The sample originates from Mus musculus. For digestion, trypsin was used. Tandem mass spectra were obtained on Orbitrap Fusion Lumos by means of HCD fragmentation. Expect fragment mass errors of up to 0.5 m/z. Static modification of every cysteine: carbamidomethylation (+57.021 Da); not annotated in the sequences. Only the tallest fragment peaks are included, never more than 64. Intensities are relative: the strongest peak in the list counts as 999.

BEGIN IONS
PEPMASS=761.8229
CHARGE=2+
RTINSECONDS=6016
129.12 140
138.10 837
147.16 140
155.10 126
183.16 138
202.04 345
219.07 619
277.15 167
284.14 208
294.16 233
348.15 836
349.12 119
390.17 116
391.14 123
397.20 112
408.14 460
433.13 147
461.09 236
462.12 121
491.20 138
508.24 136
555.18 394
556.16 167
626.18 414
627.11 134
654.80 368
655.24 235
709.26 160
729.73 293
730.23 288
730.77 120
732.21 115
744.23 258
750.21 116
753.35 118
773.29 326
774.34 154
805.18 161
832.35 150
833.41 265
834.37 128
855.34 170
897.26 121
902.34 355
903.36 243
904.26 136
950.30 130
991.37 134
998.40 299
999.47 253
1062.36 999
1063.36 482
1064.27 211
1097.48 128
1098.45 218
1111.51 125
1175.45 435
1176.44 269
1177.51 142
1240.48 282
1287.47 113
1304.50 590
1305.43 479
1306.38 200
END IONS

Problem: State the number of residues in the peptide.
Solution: Number of residues: 12.

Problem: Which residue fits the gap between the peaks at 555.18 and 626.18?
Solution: The observed gap, 71.00, agrees with the residue mass of alanine (A), 71.04.

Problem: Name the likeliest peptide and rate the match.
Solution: AM[Oxidation]ELCEFAFNM[Oxidation]K - 99%

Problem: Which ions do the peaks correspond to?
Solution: {"1062.36": "y8", "348.15": "b3", "219.07": "b2", "1304.50": "y10", "1063.36": "y8 isotope", "1305.43": "y10 isotope", "408.14": "y3", "1175.45": "y9", "626.18": "y5", "555.18": "y4", "902.34": "y7", "773.29": "y6", "1176.44": "y9 isotope", "903.36": "y7 isotope", "461.09": "b4", "294.16": "y2", "556.16": "y4 isotope", "277.15": "y2-NH3", "774.34": "y6 isotope", "433.13": "a4", "147.16": "y1", "129.12": "y1-H2O", "627.11": "y5 isotope", "950.30": "b8-H2O", "1097.48": "b9-H2O", "391.14": "y3-NH3", "897.26": "b7", "390.17": "y3-H2O", "750.21": "b6", "732.21": "b6-H2O", "1287.47": "y10-NH3"}

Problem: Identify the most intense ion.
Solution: At m/z 1062.36 the ion is y8, which denotes the last 8 residues (CEFAFNMK), charge 1+.

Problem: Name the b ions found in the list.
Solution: b2, b3, b4, b6 and b7.

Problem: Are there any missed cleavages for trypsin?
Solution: No missed sites.